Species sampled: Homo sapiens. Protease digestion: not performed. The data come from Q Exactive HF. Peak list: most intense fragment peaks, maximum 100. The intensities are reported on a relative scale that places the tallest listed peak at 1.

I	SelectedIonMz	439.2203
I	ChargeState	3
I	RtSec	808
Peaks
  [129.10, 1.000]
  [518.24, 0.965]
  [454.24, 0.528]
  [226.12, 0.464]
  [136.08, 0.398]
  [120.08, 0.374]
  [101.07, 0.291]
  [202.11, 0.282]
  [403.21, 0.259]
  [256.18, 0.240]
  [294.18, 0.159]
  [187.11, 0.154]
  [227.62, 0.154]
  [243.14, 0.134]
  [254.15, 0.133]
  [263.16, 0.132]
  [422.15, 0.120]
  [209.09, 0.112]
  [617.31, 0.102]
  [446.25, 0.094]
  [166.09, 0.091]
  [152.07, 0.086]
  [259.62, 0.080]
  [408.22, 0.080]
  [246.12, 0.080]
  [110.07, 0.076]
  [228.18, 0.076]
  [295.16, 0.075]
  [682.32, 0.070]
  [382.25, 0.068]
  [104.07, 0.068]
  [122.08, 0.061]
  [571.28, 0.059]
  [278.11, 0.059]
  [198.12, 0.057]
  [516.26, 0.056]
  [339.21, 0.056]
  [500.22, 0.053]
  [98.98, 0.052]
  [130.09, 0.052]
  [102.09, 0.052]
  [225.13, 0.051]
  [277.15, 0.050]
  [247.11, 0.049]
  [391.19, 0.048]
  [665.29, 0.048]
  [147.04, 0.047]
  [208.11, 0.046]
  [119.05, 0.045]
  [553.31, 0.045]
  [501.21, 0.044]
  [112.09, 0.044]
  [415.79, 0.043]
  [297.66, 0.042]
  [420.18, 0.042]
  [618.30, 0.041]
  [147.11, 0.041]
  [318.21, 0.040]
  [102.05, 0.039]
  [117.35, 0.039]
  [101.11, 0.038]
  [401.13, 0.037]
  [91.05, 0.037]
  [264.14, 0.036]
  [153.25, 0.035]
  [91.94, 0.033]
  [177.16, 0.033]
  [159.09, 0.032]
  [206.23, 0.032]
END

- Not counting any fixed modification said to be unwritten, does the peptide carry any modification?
  Yes, the peptide has oxidation on M3.

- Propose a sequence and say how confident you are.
  RVM[+15.9949]DVQYNKF - secure, 99%

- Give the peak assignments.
  518.24 b4, 454.24 b4-CH4SO, 136.08 imm. Y, 120.08 b2-NH3²⁺, 101.07 imm. Q, 202.11 b3²⁺, 403.21 b3, 256.18 b2, 294.18 y2, 617.31 b5, 166.09 y1, 259.62 b4²⁺, 408.22 y3, 228.18 a2, 682.32 y5-NH3, 571.28 y4, 339.21 b3-CH4SO, 277.15 y2-NH3, 391.19 y3-NH3, 553.31 b5-CH4SO, 501.21 b4-NH3, 112.09 imm. R-NH3, 101.11 imm. K

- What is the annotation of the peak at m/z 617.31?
  Ion: b5. m/z: 617.31. Corresponds to the first 5 residues (RVMDV), charge 1+.